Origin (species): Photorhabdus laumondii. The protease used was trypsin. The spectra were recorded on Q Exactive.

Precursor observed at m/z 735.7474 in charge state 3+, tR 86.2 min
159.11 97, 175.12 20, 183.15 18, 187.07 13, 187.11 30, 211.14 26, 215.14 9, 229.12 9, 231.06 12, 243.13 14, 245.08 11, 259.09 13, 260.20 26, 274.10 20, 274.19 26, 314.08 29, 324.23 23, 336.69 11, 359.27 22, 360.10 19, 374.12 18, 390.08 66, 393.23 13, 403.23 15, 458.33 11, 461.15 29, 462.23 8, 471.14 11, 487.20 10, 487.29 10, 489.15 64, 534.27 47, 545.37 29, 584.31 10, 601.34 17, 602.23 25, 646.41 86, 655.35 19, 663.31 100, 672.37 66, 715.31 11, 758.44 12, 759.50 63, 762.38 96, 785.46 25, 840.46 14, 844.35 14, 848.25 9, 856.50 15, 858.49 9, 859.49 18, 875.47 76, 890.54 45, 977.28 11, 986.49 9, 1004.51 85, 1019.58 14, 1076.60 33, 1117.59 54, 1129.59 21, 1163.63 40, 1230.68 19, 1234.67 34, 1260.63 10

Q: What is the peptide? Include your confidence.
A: SVPLLYNALASGEMLTSVVLK 99%

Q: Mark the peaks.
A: 159.11 is a2 | 187.11 is b2 | 260.20 is y2 | 274.10 is int(SGE) | 324.23 is int(PLL) | 359.27 is y3 | 458.33 is y4 | 462.23 is int(LYNA) | 487.29 is int(PLLY) | 545.37 is y5 | 601.34 is int(PLLYN) | 646.41 is y6 | 672.37 is int(PLLYNA) | 759.50 is y7 | 840.46 is b8-H2O | 890.54 is y8 | 1019.58 is y9 | 1076.60 is y10 | 1163.63 is y11 | 1234.67 is y12

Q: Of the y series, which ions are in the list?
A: y2, y3, y4, y5, y6, y7, y8, y9, y10, y11 and y12.

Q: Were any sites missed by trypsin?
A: No site was missed.

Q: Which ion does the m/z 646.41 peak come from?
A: You are looking at y6 at m/z 646.41, which corresponds to the last 6 residues (TSVVLK), charge 1+.

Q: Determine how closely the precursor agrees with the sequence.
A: theoretical_mz=735.7448; error=+3.5 ppm.